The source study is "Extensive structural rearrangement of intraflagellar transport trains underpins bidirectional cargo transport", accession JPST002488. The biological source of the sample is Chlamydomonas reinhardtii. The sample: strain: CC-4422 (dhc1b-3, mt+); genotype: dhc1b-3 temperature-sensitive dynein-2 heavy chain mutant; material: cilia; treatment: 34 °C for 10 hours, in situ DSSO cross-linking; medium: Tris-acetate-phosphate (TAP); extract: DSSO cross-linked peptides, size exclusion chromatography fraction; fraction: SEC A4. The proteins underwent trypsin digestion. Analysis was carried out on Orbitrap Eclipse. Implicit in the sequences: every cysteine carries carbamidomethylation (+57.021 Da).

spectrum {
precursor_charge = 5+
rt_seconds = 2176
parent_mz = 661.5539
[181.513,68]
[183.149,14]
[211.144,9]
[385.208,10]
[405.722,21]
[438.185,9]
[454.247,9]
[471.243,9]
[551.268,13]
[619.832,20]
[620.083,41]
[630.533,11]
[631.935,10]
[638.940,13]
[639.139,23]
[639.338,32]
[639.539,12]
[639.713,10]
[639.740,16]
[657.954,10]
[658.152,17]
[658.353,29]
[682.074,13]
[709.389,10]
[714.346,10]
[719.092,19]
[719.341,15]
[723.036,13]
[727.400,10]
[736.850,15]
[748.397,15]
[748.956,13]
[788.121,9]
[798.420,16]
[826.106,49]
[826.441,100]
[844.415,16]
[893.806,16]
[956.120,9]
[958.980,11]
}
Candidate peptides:
  LPSSIQTTPIVHIIKSEVDTNSVGHVICMK, probability 0.90
Calculated mass: 3302.7367 Da
Matched intensity: 53%
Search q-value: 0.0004
Protein match: UspA domain-containing protein (CHLRE_16g649650v5, A0A2K3CST4)
Interpreted peaks: 183.149 -> a2; 211.144 -> b2; 385.208 -> b4; 438.185 -> y3; 551.268 -> y4; 638.940 -> y29^5; 639.139 -> y29^5 M+1; 639.338 -> y29^5 M+2; 639.539 -> y29^5 M+3; 657.954 -> precursor-H2O^5; 658.152 -> precursor-NH3^5; 658.353 -> precursor-NH3^5 M+1; 709.389 -> b7-H2O; 723.036 -> y19+++; 727.400 -> b7; 826.106 -> y22+++; 826.441 -> y22+++ M+1; 844.415 -> y7; 958.980 -> y17++